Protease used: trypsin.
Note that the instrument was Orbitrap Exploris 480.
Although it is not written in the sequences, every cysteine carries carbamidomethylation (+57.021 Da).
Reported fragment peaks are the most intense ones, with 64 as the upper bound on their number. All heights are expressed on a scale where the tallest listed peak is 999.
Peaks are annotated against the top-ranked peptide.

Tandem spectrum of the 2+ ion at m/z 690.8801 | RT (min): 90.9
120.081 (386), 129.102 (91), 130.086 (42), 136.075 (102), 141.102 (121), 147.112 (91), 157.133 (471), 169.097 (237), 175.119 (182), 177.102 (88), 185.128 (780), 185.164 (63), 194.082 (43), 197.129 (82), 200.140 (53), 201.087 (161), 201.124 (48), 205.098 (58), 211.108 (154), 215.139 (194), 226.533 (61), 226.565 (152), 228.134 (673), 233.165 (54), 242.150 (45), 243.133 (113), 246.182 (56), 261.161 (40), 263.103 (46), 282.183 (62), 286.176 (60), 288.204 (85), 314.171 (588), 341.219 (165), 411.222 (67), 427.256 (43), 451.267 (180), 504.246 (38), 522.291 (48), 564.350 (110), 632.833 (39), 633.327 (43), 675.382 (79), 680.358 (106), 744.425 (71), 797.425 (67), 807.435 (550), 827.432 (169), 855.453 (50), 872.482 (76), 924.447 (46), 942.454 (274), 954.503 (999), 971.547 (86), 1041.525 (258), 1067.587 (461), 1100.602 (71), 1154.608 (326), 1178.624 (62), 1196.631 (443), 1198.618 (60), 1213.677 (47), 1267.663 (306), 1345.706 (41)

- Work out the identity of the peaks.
  y1 175.119, y2 288.204, y3 451.267, y4 564.350, y6 807.435, y7 954.503, y8 1067.587, y9 1196.631, y10 1267.663, b2 185.128, b3 314.171, b4 427.256, y5-NH3 675.382, y9-H2O 1178.624, a2 157.133, a3 286.176, int. AE 201.087, int. EL-CO 215.139, int. LF-CO 233.165, int. QL 242.150, int. EL 243.133, int. LF 261.161, int. FD 263.103, int. LFDQ 504.246, F immonium 120.081, Y immonium 136.075

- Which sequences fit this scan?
  - IAELFDQLYLR | 0.99
Likely also present: VQLVDFGTFEVK [z=2] - y1 147.112, b2 228.134, y2 246.182, b3 341.219, y4 522.291, y6 680.358, y7 827.432, y8 942.454, y9 1041.525, y10 1154.608